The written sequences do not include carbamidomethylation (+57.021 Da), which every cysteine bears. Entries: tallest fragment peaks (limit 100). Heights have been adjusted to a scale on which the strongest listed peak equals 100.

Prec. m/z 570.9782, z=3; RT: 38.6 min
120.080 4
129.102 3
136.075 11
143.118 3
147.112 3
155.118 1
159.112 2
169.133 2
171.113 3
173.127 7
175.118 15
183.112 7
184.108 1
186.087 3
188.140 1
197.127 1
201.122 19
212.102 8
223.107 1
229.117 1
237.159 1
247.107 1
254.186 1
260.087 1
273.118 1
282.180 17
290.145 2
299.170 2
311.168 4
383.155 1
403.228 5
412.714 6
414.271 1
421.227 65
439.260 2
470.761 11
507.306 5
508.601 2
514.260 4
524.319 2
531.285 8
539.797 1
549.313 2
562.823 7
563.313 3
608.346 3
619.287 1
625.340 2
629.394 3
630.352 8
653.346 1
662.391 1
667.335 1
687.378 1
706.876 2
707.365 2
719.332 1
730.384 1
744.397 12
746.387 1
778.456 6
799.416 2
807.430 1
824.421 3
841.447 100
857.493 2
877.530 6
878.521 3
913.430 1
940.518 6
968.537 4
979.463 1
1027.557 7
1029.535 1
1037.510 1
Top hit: LGQYSDGIVGIHGPGIK 90%
Monoisotopic mass: 1709.9101 Da
Mass error: +1.6 ppm
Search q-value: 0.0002
Observed mass: 1709.913 Da
Explained peaks: 129.102 [y1-18] | 136.075 [imm Y] | 143.118 [a2] | 147.112 [y1] | 159.112 [y3^2] | 171.113 [b2] | 299.170 [b3] | 414.271 [y4] | 439.260 [y9^2] | 524.319 [y11^2] | 608.346 [y6] | 625.340 [y13^2] | 706.876 [y14^2] | 778.456 [y8] | 799.416 [y16^2] | 877.530 [y9]

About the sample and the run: Species of origin: Caenorhabditis elegans. Recorded for this sample: material: embryos; treatment: heat stress (26 °C); extract: GFP-Trap immunoprecipitation. The peptides result from digestion with trypsin. The fragmentation method was HCD, and the measurements were made on Orbitrap Exploris 480.